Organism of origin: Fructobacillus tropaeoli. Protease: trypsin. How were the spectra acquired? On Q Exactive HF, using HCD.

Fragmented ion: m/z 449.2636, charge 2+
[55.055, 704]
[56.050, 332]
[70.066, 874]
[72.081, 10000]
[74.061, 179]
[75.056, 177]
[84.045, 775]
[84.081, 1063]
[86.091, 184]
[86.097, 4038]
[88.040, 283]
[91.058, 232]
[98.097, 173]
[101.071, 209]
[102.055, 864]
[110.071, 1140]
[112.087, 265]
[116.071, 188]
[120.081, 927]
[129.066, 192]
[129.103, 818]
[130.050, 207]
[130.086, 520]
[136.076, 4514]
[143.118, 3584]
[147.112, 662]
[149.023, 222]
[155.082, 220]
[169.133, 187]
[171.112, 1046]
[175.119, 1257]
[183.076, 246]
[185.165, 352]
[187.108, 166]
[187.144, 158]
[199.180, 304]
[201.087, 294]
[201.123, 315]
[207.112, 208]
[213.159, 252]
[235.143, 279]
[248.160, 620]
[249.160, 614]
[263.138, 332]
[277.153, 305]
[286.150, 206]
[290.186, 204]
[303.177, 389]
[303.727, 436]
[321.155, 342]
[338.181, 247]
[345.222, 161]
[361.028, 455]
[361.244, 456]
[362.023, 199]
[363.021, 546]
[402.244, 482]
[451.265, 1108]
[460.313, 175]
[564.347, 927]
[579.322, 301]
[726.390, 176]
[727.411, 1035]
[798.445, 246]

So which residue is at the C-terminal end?
That is arginine (R).

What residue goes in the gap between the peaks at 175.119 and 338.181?
The peaks are 163.062 apart, matching tyrosine (Y) with residue mass 163.063.

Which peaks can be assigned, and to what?
y1 +R at 175.12, y2 +Y at 338.18, y3 +L at 451.27, y4 +L at 564.35, y5 +Y at 727.41, y6 +A at 798.45, b2 +VA at 171.11, y2-17 at 321.16, a2 at 143.12, int. YL-28 at 249.16, int. YL at 277.15, imm(V) at 72.08, imm(L/I) at 86.10, imm(R-17) at 112.09, imm(Y) at 136.08

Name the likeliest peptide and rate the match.
VAYLLYR
Match probability: 99%
Not ruled out: none found

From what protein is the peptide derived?
DNA helicase IV (HelD) (R53137_KAKDMLNK_00975, A0ABM9MW83), residues 245 to 251; it is shared, with other genes numbering 1.